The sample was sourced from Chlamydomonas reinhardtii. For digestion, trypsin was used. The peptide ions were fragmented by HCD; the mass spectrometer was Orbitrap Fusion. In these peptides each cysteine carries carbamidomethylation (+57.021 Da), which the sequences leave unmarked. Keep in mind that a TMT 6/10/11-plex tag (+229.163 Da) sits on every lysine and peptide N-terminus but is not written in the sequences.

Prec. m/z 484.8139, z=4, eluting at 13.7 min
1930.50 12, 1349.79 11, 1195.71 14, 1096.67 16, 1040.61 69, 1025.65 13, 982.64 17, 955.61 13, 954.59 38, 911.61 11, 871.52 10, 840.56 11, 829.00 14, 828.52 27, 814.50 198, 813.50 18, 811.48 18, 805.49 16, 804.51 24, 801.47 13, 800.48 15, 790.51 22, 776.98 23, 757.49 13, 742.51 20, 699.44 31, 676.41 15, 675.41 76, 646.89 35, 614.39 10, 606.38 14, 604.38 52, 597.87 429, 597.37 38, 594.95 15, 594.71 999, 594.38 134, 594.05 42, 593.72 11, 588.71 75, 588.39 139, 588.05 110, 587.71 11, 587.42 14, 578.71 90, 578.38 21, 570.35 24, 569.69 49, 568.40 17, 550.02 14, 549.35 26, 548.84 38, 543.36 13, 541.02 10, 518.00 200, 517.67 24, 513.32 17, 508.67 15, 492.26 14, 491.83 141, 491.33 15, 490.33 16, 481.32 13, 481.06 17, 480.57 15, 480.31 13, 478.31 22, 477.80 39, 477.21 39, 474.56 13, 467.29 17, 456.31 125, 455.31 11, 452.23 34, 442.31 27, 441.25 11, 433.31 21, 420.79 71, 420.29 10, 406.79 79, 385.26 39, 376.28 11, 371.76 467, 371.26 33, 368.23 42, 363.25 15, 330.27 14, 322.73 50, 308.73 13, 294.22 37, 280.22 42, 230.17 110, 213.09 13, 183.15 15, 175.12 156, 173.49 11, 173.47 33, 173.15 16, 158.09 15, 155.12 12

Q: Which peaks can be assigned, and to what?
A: 175.12 -> y1 +R; 385.26 -> y3 +PI; 742.51 -> y4 +K; 371.76 -> y4(2+); 954.59 -> y6 +PD; 477.80 -> y6(2+); 1025.65 -> y7 +A; 513.32 -> y7(2+); 1096.67 -> y8 +A; 548.84 -> y8(2+); 646.89 -> y10(2+) +PV; 1349.79 -> y11 +G; 675.41 -> y11(2+); 587.42 -> b1 +K; 294.22 -> b1(2+); 322.73 -> b2(2+) +G; 371.26 -> b3(2+) +P; 840.56 -> b4 +V; 420.79 -> b4(2+); 911.61 -> b5 +A; 456.31 -> b5(2+); 982.64 -> b6 +A; 491.83 -> b6(2+); 597.87 -> b8(2+) +PD; 518.00 -> b9(3+) +K; 588.05 -> b11(3+) +PI; 158.09 -> y1-NH3; 368.23 -> y3-NH3; 363.25 -> y4-NH3(2+); 480.31 -> parent-H2O(4+); 213.09 -> int. PD; 568.40 -> int. KPI; 230.17 -> tag ion; 480.57 -> parent-H2O(4+) 13C; 588.39 -> b11(3+) 13C

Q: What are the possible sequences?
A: {"KGPVAAPDKPIR": 0.99}

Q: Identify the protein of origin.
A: Uncharacterized protein (CHLRE_12g532850v5, A0A2K3D4Y6), residues 17 to 28; number of other genes with the same peptide: 1.

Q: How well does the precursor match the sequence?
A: Error +1.4 ppm vs. calculated m/z 484.8132.